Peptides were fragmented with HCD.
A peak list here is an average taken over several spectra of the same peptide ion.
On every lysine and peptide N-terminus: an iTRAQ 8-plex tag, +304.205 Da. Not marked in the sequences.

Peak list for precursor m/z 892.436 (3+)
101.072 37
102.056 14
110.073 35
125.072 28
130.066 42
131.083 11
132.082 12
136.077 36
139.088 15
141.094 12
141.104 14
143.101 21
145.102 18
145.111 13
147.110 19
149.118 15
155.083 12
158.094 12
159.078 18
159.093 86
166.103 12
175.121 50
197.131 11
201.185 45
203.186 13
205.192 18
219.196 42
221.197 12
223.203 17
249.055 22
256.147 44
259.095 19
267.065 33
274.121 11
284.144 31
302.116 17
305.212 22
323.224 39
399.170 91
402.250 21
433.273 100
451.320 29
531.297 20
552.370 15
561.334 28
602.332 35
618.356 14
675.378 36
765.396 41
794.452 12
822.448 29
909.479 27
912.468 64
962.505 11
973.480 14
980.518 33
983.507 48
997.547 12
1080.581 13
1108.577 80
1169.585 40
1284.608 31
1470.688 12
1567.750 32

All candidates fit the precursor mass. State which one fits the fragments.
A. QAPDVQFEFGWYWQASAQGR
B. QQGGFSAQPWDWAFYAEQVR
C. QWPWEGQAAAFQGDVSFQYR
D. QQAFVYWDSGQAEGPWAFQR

Answer B: QQGGFSAQPWDWAFYAEQVR. The b and y ions that match come to 2 for A, 19 for B, 2 for C and 3 for D.

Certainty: very high, 99%
Interpreted peaks: 175.121 [y(1)+]; 402.250 [y(3)+]; 531.297 [y(4)+]; 602.332 [y(5)+]; 765.396 [y(6)+]; 912.468 [y(7)+]; 983.507 [y(8)+]; 1169.585 [y(9)+]; 1284.608 [y(10)+]; 1470.688 [y(11)+]; 1567.750 [y(12)+]; 433.273 [b(1)+]; 561.334 [b(2)+]; 618.356 [b(3)+]; 675.378 [b(4)+]; 822.448 [b(5)+]; 909.479 [b(6)+]; 980.518 [b(7)+]; 1108.577 [b(8)+]; 158.094 [y(1)-NH3+]; 962.505 [b(7)-H2O+]; 794.452 [a(5)+]; 1080.581 [a(8)+]; 131.083 [int(SA-CO)]; 159.078 [int(SA)]; 256.147 [int(PW-CO)]; 274.121 [int(WD-CO)]; 284.144 [int(PW)]; 302.116 [int(WD)]; 399.170 [int(PWD)]; 101.072 [immonium Q]; 102.056 [immonium E]; 136.077 [immonium Y]; 159.093 [immonium W]; 305.212 [cleaved tag]